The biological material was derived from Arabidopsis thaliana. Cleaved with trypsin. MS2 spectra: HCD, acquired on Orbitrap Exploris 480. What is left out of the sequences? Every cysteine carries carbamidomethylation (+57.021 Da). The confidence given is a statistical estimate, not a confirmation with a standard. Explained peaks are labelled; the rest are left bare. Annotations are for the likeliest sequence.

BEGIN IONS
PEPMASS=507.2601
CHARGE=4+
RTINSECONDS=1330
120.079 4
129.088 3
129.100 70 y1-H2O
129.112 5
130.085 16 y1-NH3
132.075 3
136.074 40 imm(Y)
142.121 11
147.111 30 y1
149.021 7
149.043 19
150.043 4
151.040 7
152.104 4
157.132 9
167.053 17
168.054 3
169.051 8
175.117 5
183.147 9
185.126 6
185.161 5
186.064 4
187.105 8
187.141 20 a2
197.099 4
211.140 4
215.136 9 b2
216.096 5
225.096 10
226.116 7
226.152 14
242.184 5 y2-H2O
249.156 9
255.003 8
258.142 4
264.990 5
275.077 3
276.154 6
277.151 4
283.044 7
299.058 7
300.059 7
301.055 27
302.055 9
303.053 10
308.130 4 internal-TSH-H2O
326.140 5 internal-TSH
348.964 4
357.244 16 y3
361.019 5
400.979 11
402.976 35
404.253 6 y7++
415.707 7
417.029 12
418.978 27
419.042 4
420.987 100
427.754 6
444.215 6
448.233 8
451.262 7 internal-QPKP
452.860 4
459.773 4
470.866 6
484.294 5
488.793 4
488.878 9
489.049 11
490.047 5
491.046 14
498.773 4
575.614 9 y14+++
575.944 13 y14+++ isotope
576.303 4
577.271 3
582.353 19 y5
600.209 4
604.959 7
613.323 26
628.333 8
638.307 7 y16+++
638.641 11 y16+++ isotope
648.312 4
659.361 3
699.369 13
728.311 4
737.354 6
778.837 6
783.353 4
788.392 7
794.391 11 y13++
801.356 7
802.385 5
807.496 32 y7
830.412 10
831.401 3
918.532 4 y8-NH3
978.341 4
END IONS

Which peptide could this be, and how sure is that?
1. LTSHNCYSQQPKPQPIK | 0.99